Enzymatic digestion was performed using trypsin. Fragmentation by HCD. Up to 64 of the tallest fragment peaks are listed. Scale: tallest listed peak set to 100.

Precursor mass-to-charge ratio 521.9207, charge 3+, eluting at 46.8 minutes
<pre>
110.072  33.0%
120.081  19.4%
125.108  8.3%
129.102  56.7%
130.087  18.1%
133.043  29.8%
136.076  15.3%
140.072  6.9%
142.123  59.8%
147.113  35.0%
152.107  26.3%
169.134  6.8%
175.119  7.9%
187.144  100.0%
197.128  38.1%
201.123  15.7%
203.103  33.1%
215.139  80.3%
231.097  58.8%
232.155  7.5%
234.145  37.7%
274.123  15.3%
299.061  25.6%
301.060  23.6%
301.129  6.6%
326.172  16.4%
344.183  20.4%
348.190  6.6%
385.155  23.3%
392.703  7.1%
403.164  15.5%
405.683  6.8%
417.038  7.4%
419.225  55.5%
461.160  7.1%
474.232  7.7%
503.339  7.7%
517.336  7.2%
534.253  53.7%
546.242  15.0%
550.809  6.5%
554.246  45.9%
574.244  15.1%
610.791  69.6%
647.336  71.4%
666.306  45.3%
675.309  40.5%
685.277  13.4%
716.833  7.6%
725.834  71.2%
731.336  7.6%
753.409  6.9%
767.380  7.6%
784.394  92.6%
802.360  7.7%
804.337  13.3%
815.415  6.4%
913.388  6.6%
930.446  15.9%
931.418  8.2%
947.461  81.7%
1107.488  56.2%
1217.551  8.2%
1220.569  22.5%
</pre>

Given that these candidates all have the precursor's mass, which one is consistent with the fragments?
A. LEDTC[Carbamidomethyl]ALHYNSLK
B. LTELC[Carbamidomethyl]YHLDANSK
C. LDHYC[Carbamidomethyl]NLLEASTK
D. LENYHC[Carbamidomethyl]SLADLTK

LTELC[Carbamidomethyl]YHLDANSK, choice B. Count the b and y ions that match: 2 for A, 18 for B, 2 for C and 2 for D.

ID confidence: very strong, 99%
Explained peaks:
187.144	a2
784.394	y7
947.461	y8
215.139	b2
647.336	y6
725.834	y12++
610.791	y10++
231.097	TE internal
129.102	y1-H2O
1107.488	y9
419.225	y4
534.253	y5
554.246	y9++
666.306	y11-H2O++
675.309	y11++
197.128	b2-H2O
234.145	y2
147.113	y1
203.103	TE-CO internal
110.072	H immonium
133.043	C(cam) immonium
385.155	ELC[Carbamidomethyl]-H2O internal
1220.569	y10
344.183	b3
130.087	y1-NH3
326.172	b3-H2O
403.164	ELC[Carbamidomethyl] internal
274.123	LC[Carbamidomethyl] internal
136.076	Y immonium
574.244	LC[Carbamidomethyl]YH internal
474.232	y8++
716.833	y12-H2O++
461.160	C[Carbamidomethyl]YH internal
392.703	y7++
301.129	YH internal
348.190	y3